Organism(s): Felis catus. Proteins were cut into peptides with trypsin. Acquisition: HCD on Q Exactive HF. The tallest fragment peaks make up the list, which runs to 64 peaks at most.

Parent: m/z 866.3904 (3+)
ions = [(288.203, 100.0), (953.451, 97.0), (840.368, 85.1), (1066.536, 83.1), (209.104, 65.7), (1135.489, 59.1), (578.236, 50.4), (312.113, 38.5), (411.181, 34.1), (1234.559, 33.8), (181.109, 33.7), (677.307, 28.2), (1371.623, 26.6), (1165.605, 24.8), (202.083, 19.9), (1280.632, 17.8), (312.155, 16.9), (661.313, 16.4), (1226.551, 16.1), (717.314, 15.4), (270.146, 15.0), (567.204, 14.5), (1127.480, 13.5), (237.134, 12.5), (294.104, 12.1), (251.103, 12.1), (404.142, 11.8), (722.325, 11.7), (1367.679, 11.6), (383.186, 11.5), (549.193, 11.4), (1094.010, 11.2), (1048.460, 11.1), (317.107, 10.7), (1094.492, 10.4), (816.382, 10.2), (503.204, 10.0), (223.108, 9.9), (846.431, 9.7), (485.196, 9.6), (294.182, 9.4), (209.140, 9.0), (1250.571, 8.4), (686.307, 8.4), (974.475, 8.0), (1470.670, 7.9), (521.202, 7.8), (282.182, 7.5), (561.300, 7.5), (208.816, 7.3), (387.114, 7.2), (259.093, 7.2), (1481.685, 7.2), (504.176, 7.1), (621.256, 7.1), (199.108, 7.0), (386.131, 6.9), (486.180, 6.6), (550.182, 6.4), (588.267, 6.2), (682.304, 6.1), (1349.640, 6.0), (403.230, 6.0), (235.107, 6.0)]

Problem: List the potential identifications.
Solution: HACVPVDFEEVHVSSNADEEDIR
Probability: 99%

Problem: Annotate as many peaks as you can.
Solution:
- 181.109: a2
- 202.083: int(SN)
- 209.104: b2
- 209.140: int(VH-CO)
- 237.134: int(VH)
- 259.093: int(EE)
- 288.203: y2
- 294.104: b3-H2O
- 312.113: b3
- 312.155: int(PVD)
- 383.186: a4
- 403.230: y3
- 411.181: b4
- 588.267: int(PVDFE)
- 661.313: y5
- 677.307: y12-H2O^2
- 682.304: b12^2
- 686.307: y12^2
- 717.314: int(PVDFEE)
- 722.325: b7
- 1048.460: y9
- 1094.010: y19^2
- 1127.480: b10
- 1135.489: y10
- 1226.551: b11
- 1234.559: y11
- 1371.623: y12
- 1470.670: y13

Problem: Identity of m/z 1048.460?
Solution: The identity of the m/z 1048.460 peak is y9: the last 9 residues (SNADEEDIR), charge 1+.